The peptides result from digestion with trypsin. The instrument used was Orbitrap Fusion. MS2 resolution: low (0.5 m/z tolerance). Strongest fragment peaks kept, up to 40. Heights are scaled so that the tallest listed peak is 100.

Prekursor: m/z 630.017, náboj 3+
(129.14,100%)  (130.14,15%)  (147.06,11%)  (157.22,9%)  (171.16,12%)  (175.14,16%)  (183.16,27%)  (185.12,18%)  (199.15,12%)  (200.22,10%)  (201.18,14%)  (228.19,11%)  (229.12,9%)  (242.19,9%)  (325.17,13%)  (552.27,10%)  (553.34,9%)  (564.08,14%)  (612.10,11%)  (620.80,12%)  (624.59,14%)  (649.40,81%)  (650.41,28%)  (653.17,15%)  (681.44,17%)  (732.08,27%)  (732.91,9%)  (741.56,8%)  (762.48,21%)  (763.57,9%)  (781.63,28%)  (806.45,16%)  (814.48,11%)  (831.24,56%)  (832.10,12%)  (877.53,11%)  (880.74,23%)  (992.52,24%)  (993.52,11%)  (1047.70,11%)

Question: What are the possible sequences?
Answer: KVVVTGPSKDDIPMFVR - 99%

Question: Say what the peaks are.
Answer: y1 175.14 | y4 552.27 | y5 649.40 | y5++ 325.17 | y6 762.48 | y7 877.53 | y8 992.52 | y11++ 653.17 | y13++ 732.08 | y14++ 781.63 | y15++ 831.24 | y16++ 880.74 | b2 228.19 | b11++ 564.08 | b12++ 620.80 | y1-H2O 157.22 | b7 or y12++ 681.44 | y5 isotope 650.41 | y6 isotope 763.57 | y8 isotope 993.52

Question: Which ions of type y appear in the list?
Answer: y1, y4, y5, y6, y7, y8, y11, y13, y14, y15 and y16.

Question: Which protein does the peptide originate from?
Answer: Glyceraldehyde-3-phosphate dehydrogenase (gapA, P57384), residues 116 to 132.

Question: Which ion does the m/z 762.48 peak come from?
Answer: What appears at m/z 762.48 is y6, namely the last 6 residues (IPMFVR), charge 1+.

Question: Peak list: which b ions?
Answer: b2, b11 and b12.